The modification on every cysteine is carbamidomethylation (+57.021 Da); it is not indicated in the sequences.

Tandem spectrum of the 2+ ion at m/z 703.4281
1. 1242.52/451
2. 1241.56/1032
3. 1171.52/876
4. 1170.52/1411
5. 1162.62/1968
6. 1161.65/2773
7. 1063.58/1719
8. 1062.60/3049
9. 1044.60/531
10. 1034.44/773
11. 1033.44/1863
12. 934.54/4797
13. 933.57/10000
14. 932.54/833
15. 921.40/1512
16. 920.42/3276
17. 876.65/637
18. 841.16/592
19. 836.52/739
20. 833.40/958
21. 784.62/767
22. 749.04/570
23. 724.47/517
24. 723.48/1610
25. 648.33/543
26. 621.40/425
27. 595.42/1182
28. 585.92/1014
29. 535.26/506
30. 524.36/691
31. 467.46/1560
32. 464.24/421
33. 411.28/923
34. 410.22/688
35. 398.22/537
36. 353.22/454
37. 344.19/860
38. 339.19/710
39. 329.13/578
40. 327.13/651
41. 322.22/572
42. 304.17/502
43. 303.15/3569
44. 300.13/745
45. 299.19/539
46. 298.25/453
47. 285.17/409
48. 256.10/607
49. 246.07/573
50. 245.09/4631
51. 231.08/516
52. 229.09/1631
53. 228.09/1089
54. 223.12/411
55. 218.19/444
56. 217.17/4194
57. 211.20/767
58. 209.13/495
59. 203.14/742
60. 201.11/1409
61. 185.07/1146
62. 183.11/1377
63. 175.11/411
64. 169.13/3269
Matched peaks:
185.07: y1 +R(+10.01)
298.25: y2 +I
411.28: y3 +L
524.36: y4 +I
595.42: y5 +A
723.48: y6 +Q
836.52: y7 +L
933.57: y8 +P
467.46: y8²⁺
1062.60: y9 +E
1161.65: y10 +V
245.09: b2 +LM
344.19: b3 +V
1044.60: y9-H2O
228.09: b2-NH3
327.13: b3-NH3
217.17: a2
724.47: y6 M+1
934.54: y8 M+1
1063.58: y9 M+1
1162.62: y10 M+1
Ranked matches:
* LMVEPLQAILIR(+10.01) (confident, 99%)
Modified residues: a heavy SILAC label on R12
Calculated mass: 1404.8402 Da
Precursor error: +1.0 ppm
Matched intensity: 53%
Bonds covered: 10 of 11
Protein match: Cullin-2 (CUL2, Q13617)
Protein's organism: Homo sapiens
Observed mass: 1404.842 Da
Order taken from the database: L1-M2

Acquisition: The sample originates from Homo sapiens. Human Hsp90β phosphorylation at two linker serines was measured in cultured cell lines by targeted mass spectrometry, and compared across stresses, drugs and cellular compartments. Wild type and a non-phosphorylatable double alanine mutant were also compared for interacting proteins. The data come from Orbitrap Fusion. Fragment tolerance: 0.5 m/z.